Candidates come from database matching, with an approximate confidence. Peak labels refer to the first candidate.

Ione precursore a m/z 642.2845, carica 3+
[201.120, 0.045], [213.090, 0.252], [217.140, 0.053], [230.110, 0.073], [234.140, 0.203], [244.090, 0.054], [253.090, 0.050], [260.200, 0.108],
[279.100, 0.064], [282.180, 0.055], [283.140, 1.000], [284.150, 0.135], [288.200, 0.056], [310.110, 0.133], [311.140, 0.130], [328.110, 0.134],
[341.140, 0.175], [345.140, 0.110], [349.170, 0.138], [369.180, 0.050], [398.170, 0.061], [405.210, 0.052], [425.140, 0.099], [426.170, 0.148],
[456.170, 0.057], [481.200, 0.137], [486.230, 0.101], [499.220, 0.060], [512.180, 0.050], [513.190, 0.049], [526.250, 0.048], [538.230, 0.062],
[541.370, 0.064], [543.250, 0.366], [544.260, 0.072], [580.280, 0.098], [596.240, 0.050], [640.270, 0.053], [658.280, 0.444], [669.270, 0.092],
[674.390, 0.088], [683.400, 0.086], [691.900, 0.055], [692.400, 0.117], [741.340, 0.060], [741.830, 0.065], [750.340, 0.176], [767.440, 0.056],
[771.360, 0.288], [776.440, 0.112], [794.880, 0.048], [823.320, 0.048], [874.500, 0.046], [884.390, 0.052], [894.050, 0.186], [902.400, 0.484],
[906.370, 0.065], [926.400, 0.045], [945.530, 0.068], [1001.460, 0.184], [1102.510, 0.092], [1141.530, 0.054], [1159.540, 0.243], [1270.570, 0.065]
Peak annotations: a2 (283.14) | y8 (902.40) | y6 (658.28) | y5 (543.25) | y7 (771.36) | y11 (1159.54) | y9 (1001.46) | y14++ (750.34) | b3 (426.17) | y3 (349.17) | int. DPD (328.11) | b2 (311.14) | y4 (486.23) | int. DGHD (425.14) | y11++ (580.28) | y10 (1102.51) | y14-NH3++ (741.83) | b8-H2O (906.37) | y12-NH3 (1270.57) | a3 (398.17) | y14-H2O++ (741.34) | int. DPDQ (456.17) | int. DQ (244.09) | y11-H2O (1141.53) | y6-H2O (640.27) | y8-H2O (884.39) | int. HD (253.09) | b7 (823.32)
Potential peptides:
1) FYDPDQGTVMIDGHDSK, 99%
Chemical formula: C83H121N21O30S; Calculated mass: 1923.8309 Da; Precursor error: +0.4 ppm; Explained intensity: 60%; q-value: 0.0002; Source protein: Bile salt export pump (Abcb11, O70127); Location: 1129-1145; Protein's organism: Rattus norvegicus; Neutral mass: 1923.832 Da; Residues the ladder does not order: F1-Y2, P4-Q6, D15-K17

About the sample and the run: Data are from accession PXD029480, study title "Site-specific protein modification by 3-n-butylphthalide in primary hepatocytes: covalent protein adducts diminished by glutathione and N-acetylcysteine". This sample is of Rattus norvegicus origin. The proteins had been digested by trypsin. The data come from Q Exactive HF-X.